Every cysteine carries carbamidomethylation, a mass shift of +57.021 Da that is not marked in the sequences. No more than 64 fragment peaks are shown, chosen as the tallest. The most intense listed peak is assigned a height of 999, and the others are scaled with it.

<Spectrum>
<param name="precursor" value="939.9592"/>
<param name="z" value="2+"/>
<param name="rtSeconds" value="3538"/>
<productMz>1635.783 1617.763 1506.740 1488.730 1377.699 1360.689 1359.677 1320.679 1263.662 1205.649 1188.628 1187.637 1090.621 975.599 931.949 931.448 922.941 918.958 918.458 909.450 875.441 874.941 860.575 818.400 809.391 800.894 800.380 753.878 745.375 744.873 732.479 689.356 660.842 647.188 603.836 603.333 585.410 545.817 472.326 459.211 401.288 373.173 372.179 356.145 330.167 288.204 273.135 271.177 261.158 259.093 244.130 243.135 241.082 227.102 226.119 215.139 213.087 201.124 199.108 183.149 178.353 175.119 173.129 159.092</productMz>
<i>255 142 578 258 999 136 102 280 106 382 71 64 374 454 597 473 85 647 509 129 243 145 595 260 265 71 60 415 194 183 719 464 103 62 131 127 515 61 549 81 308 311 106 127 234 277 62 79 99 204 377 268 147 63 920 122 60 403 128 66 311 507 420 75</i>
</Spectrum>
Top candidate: [+43.0058]-SLEEGDDDDKFLALLR (prob. 0.90)
Monoisotopic mass: 1877.9007 Da; Share of listed intensity explained: 79%; Backbone bonds with an ion: 15 of 15; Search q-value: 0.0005; Neutral mass: 1877.904 Da
What each peak is: 175.119 y1, 215.139 int LE-CO, 226.119 b2-H2O, 241.082 int EE-H2O, 243.135 int LE, 244.130 b2, 259.093 int EE, 261.158 int FL, 271.177 y2-NH3, 288.204 y2, 372.179 int LEE, 373.173 b3, 401.288 y3, 472.326 y4, 545.817 y9++, 585.410 y5, 603.333 y10++, 603.836 y10++ isotope, 660.842 y11++, 689.356 y12++, 732.479 y6, 744.873 y13-H2O++, 745.375 y13-H2O++ isotope, 753.878 y13++, 809.391 y14-H2O++, 818.400 y14++, 860.575 y7, 874.941 y15++, 875.441 y15++ isotope, 931.448 prec-NH3++, 931.949 prec-NH3++ isotope, 975.599 y8, 1090.621 y9, 1187.637 y10-H2O, 1188.628 y10-NH3, 1205.649 y10, 1320.679 y11, 1359.677 y12-H2O, 1360.689 y12-NH3, 1377.699 y12, 1488.730 y13-H2O, 1506.740 y13, 1617.763 y14-H2O, 1635.783 y14

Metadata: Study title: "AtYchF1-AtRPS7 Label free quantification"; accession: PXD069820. The biological material was derived from Arabidopsis thaliana. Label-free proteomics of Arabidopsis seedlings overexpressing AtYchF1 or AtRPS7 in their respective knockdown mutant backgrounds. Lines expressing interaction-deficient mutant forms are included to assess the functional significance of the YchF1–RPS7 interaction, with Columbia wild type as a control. Sample details: material: whole seedlings; time: 11 days old. Protein cleavage by trypsin. Acquired on Orbitrap Fusion Lumos with HCD.